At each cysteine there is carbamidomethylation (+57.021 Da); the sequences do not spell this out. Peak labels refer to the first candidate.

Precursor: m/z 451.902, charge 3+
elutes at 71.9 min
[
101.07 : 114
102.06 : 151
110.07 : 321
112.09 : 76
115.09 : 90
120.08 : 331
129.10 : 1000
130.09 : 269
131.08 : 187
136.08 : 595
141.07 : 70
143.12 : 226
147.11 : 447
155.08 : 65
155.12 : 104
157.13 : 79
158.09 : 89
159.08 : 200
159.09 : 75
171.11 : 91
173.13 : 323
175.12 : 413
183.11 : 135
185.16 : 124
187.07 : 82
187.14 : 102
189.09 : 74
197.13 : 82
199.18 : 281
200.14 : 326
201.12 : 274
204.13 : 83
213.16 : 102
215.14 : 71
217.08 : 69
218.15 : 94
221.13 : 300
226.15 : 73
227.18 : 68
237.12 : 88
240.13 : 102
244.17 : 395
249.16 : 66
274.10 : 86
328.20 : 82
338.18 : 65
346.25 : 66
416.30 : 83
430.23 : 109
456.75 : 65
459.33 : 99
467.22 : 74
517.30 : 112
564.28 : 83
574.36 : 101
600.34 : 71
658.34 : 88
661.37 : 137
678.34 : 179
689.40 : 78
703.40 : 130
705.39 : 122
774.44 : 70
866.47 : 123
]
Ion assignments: {"147.11": "y1+ +K", "218.15": "y2+ +A", "346.25": "y3+ +K", "459.33": "y4+ +L", "574.36": "y5+ +D", "703.40": "y6+ +E", "866.47": "y7+ +Y", "201.12": "b2+ +LS", "129.10": "y1-H2O+", "130.09": "y1-NH3+", "200.14": "y2-H2O+", "183.11": "b2-H2O+", "173.13": "a2+", "244.17": "a3+", "274.10": "int. SAD", "102.06": "imm E", "136.08": "imm Y"}
Potential peptides:
- LSADTYEDLKAK - 99%
Formula: C59H96N14O22 | Matched intensity: 45% | Measured neutral mass: 1352.684 Da

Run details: The sample analysed here came from Homo sapiens. Cleaved with trypsin. Ion dissociation was performed by HCD.